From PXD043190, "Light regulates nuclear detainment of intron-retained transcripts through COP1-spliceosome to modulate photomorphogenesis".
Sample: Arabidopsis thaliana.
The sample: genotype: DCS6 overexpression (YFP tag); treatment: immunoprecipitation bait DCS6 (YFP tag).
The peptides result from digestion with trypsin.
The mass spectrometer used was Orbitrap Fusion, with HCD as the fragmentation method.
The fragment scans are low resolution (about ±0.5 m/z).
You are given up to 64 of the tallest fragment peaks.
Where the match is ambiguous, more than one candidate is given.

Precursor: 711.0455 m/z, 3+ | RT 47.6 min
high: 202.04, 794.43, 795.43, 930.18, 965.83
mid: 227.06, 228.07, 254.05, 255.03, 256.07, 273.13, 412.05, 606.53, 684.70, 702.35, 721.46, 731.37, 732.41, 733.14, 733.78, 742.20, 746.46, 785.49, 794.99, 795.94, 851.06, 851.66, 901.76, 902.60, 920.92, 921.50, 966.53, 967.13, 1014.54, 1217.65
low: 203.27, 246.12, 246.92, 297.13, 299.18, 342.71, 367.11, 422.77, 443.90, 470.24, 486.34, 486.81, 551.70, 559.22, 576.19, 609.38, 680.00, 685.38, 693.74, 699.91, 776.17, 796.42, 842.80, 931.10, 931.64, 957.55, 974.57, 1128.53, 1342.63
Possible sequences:
* NSAGTLPSSVDKNEGTITLVK: near certain
Mods: none; Elemental formula: C90H155N25O34; Calculated monoisotopic mass: 2130.1168 Da; Mass error: -1.0 ppm; Intensity explained: 49%; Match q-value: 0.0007; Residues whose order the peaks leave open: N1-S2, P7-S8, S9-V10, N13-E14, G15-L19, V20-K21
Interpreted peaks: 202.04 = b2, 228.07 = y2-H2O, 246.12 = y2, 255.03 = b3-H2O, 256.07 = b3-NH3, 273.13 = b3, 551.70 = y10++, 609.38 = y11++, 702.35 = y13++, 731.37 = y7, 785.49 = y15-H2O++, 794.43 = y15++, 851.06 = y16++, 901.76 = y17++, 930.18 = y18++, 965.83 = y19++, 974.57 = y9, 1217.65 = y11